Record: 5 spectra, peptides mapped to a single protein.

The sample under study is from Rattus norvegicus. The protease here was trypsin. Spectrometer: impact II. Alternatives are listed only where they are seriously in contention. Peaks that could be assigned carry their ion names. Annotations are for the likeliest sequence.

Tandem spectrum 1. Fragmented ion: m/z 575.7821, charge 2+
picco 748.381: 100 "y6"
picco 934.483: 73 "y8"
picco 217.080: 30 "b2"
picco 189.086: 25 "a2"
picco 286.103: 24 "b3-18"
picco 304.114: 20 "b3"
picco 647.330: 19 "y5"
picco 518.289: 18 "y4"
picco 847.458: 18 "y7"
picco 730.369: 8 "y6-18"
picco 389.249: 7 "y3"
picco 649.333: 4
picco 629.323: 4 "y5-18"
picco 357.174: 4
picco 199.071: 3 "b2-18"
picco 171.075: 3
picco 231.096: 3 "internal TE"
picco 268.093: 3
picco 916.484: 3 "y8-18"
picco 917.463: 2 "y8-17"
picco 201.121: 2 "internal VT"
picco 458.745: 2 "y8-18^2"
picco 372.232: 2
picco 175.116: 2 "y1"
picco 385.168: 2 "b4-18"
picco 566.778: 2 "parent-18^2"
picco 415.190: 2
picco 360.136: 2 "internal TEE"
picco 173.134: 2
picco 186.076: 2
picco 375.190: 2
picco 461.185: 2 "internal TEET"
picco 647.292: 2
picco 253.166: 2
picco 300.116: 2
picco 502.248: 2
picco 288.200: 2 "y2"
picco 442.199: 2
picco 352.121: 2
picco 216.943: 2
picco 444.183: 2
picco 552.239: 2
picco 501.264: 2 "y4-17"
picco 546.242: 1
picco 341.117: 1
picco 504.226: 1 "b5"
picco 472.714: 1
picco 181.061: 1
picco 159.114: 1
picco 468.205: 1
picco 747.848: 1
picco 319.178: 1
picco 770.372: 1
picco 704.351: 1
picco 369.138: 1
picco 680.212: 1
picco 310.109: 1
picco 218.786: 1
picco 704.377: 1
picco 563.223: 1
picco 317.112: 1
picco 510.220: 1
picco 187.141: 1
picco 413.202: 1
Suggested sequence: SESVTEETLR
Confidence: confident, 99%

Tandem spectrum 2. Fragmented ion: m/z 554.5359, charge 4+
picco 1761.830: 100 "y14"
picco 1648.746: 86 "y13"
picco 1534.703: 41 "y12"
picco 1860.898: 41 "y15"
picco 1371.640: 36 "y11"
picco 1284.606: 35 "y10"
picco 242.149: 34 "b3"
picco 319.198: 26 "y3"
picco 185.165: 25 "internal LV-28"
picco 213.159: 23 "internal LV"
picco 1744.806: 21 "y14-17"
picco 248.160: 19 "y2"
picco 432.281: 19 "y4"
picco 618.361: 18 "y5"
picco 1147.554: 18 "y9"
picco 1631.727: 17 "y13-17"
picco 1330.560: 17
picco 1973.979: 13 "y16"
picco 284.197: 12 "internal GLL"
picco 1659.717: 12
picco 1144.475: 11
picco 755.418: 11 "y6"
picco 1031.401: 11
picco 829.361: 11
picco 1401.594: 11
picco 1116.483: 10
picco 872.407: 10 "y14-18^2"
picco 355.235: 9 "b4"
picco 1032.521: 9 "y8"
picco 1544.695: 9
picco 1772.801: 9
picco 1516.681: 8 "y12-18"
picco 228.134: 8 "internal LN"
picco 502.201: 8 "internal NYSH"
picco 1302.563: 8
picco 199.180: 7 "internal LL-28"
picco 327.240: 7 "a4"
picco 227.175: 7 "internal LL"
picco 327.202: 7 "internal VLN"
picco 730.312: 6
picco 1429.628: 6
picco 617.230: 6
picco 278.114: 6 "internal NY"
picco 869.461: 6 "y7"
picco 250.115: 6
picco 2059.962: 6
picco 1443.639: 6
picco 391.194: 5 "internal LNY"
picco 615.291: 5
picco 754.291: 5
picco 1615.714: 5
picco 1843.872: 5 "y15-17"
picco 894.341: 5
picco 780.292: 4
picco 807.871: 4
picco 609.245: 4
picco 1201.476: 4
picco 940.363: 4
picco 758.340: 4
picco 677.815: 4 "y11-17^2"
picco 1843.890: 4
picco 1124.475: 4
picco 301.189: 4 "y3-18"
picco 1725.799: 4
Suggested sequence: AGLLVLNYSHDYNHWLATK
Confidence: confident, 99%

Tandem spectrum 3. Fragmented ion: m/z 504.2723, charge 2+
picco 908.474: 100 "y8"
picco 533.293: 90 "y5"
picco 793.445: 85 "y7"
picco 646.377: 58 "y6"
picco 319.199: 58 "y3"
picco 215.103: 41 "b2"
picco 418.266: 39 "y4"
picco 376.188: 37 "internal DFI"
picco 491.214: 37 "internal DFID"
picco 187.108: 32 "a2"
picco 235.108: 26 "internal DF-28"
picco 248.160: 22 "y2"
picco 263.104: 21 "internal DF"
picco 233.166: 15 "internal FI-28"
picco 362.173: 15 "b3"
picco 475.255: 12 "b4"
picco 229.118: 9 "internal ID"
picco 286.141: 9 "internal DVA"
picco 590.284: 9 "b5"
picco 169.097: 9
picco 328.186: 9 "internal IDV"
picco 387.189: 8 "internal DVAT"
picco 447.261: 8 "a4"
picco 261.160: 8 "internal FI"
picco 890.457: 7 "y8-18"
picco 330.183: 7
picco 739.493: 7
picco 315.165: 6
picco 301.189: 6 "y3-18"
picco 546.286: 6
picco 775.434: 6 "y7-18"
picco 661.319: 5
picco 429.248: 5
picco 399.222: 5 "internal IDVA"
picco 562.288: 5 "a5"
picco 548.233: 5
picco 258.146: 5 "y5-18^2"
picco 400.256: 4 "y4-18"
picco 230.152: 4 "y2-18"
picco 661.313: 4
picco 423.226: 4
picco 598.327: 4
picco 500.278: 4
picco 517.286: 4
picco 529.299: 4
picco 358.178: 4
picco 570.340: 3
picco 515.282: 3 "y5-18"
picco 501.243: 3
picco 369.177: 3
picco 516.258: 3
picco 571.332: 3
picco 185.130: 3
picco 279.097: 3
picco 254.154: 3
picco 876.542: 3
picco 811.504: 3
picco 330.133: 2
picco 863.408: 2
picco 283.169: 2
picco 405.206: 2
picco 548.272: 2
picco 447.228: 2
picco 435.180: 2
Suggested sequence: VDFIDVATK
Confidence: confident, 99%

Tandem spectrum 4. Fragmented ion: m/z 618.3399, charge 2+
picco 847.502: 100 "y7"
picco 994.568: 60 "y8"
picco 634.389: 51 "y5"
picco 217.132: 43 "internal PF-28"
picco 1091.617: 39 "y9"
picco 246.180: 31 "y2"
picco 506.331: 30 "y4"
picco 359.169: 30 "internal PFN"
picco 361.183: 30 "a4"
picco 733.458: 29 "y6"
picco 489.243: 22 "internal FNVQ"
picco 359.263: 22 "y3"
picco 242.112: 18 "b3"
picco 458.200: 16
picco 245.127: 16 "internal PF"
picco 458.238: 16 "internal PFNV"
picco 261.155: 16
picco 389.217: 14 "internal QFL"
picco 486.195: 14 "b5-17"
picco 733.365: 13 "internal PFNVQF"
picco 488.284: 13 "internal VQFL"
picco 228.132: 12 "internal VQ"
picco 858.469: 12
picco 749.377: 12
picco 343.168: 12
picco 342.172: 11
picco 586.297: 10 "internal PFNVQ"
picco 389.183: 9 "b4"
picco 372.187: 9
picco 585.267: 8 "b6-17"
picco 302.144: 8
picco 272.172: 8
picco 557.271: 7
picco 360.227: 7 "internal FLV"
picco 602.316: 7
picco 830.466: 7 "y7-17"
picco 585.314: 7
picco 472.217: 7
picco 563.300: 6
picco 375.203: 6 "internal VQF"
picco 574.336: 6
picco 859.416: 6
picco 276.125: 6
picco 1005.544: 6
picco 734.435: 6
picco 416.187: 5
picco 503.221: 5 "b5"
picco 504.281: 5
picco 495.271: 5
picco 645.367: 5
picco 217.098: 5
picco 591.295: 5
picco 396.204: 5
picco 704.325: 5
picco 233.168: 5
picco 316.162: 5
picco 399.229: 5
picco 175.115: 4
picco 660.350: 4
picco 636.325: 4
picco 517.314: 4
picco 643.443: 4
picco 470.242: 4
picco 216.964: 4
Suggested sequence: SGPFNVQFLVK
Confidence: confident, 99%

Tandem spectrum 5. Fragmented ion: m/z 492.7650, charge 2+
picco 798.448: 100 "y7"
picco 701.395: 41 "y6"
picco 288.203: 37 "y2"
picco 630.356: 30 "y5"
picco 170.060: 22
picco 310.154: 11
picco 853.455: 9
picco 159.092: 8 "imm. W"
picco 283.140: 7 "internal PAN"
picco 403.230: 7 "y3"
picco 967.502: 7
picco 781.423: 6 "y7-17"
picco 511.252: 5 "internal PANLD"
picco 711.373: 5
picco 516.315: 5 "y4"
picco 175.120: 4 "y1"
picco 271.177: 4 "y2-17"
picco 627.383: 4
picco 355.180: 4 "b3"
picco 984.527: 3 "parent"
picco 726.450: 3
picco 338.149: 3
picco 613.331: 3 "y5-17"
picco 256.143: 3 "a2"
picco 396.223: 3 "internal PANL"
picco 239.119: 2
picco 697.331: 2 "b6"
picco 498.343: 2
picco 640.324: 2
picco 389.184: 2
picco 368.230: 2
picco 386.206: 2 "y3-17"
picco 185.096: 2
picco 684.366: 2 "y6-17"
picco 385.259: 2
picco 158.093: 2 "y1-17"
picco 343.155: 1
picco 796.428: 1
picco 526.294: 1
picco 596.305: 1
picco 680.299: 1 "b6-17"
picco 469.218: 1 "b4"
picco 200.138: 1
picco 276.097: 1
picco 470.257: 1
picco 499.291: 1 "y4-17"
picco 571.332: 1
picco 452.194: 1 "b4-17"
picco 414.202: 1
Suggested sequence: WPANLDLR
Confidence: confident, 99%

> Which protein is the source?
Carbamoyl-phosphate synthase [ammonia], mitochondrial (Cps1, P07756).

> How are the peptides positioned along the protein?
AGLLVLNYSHDYNHWLATK (129-147), WPANLDLR (833-840), SESVTEETLR (896-905), SGPFNVQFLVK (1237-1247), VDFIDVATK (1273-1281).

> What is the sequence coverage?
Residues covered: 57; residues in the protein: 1500; coverage: 4%.